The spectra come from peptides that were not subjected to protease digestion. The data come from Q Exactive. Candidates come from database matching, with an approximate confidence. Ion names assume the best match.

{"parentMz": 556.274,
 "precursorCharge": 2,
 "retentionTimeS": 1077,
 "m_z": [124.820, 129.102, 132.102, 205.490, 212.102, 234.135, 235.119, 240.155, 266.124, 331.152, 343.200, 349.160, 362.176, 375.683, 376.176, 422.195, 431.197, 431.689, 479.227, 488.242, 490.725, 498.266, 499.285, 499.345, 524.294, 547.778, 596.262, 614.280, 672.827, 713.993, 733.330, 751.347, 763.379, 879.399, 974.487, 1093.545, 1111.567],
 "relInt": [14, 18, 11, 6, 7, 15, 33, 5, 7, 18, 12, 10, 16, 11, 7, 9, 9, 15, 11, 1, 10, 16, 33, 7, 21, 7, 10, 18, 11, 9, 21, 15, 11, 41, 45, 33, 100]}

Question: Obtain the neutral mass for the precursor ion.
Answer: Neutral mass = 2 × (m/z − 1.00728) = 1110.533 Da.

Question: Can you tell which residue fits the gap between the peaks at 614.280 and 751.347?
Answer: Peak-to-peak difference 137.067; matches histidine (H), residue mass 137.059.

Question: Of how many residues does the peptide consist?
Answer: A total of 9 residues.

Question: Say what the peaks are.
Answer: 132.102 -> y1 | 498.266 -> y4 | 763.379 -> y6 | 974.487 -> y8 | 235.119 -> b2 | 349.160 -> b3 | 614.280 -> b5 | 751.347 -> b6 | 376.176 -> b6 2+ | 879.399 -> b7 | 490.725 -> b8 2+ | 343.200 -> y3-H2O | 479.227 -> y8-NH3 2+ | 331.152 -> b3-H2O | 596.262 -> b5-H2O | 733.330 -> b6-H2O | 431.197 -> b7-H2O 2+ | 431.689 -> b7-NH3 2+ | 212.102 -> int. PN | 266.124 -> int. HQ

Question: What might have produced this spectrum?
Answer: HPNHQHQTL
Confidence: 99%